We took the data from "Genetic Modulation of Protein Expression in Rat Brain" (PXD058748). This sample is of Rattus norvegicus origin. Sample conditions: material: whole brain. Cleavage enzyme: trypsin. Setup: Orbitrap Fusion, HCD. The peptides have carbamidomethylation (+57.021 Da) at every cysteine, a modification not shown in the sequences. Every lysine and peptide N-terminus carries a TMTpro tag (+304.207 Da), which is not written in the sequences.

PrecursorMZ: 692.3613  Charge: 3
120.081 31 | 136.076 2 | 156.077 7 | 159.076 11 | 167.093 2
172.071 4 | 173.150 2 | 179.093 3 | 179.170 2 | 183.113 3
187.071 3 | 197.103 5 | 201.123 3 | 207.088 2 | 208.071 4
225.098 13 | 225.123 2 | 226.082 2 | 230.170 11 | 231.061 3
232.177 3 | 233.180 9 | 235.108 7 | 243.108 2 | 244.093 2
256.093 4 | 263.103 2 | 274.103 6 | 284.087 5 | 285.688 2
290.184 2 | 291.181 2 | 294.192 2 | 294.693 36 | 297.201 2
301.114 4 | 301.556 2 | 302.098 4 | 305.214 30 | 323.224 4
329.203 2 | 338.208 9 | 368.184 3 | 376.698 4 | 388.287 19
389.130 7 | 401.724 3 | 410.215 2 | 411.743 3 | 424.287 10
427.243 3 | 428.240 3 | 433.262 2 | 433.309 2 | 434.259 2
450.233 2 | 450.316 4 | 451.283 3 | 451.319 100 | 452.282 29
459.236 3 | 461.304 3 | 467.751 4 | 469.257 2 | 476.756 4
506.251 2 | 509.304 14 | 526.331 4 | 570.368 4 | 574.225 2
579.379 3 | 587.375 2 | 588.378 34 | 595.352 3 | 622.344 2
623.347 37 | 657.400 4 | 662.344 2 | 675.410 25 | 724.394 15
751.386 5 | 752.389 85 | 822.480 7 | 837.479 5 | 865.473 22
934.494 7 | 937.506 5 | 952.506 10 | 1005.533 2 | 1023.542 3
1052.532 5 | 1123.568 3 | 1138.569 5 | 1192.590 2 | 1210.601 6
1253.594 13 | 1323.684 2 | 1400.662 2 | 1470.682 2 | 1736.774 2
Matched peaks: 120.081: F immonium, 159.076: SA internal, 172.071: GN internal, 183.113: LS-H2O internal, 187.071: AD internal, 197.103: SH-CO internal, 201.123: LS internal, 207.088: SH-H2O internal, 225.098: SH internal, 226.082: NE-H2O internal, 231.061: DD internal, 235.108: FS internal, 244.093: NE internal, 256.093: SAD-H2O internal, 263.103: DF internal, 274.103: SAD internal, 294.693: y2++, 301.114: GNE internal, 302.098: ADD internal, 305.214: whole tag, 329.203: y3-H2O++, 338.208: y3++, 389.130: SADD internal, 411.743: y4++, 424.287: a1, 433.309: y1-H2O, 451.319: y1, 452.282: b1, 469.257: y5++, 509.304: b2, 570.368: y2-H2O, 588.378: y2, 595.352: a3, 623.347: b3, 657.400: y3-H2O, 662.344: y9++, 675.410: y3, 724.394: a4, 752.389: b4, 822.480: y4, 837.479: a5, 865.473: b5, 934.494: b6-H2O, 937.506: y5, 952.506: b6, 1005.533: b7-H2O, 1023.542: b7, 1052.532: y6, 1123.568: y7, 1138.569: b8, 1192.590: y8-H2O, 1210.601: y8, 1253.594: b9, 1323.684: y9, 1400.662: b10, 1470.682: b11-NH3
Candidate sequences:
1. FGNELSADDFSHK: very strong
Chemical formula: C80[13C]14H141N19[15N]4O29 | Share of listed intensity explained: 81% | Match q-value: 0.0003 | Measured neutral mass: 2074.062 Da | Order taken from the database: none